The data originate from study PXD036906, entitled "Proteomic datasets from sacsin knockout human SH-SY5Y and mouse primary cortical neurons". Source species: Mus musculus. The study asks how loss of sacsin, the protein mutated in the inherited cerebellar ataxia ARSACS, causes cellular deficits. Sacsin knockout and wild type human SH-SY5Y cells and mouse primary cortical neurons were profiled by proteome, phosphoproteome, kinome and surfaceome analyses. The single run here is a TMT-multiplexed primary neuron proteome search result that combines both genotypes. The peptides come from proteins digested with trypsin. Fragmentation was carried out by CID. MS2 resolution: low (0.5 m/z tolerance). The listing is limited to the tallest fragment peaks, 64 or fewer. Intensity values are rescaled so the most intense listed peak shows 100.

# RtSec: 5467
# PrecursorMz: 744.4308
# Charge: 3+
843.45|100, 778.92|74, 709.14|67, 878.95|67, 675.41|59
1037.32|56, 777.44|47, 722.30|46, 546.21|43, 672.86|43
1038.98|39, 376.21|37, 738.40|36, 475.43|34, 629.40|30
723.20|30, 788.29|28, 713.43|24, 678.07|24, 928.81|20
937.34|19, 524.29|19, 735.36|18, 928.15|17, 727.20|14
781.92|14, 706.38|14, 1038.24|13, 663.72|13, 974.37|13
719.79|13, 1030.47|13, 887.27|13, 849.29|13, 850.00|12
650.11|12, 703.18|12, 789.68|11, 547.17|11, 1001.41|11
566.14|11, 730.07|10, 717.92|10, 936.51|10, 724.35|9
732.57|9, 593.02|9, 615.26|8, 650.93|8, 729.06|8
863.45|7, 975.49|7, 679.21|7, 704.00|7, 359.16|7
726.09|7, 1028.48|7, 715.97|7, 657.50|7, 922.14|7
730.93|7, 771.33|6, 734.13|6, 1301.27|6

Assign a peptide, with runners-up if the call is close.
(+229.16)-EFGDRVNPLSVLEAVK(+229.16)
ID confidence: 99%

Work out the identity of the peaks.
843.45 b(13)++, 778.92 b(12)++, 878.95 b(14)++, 675.41 y(4), 777.44 y(12)++, 722.30 b(11)++, 546.21 y(3), 672.86 b(10)++, 376.21 y(1), 738.40 p-H2O+++, 475.43 y(2), 629.40 b(9)++, 788.29 y(5), 713.43 b(11)-H2O++, 678.07 b(4), 937.34 y(15)++, 524.29 b(7)++, 928.15 y(15)-H2O++ or b(15)++, 663.72 b(10)-H2O++, 974.37 y(7), 1030.47 b(7)-NH3, 887.27 y(6), 547.17 y(3) isotope, 593.02 y(9)++, 863.45 y(14)++, 975.49 y(7) isotope, 679.21 b(4) isotope, 657.50 y(4)-H2O, 771.33 y(5)-NH3

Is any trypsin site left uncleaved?
1 missed, following R5.

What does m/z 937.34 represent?
m/z 937.34, ion y(15)++, the last 15 residues (FGDRVNPLSVLEAVK), charge 2+.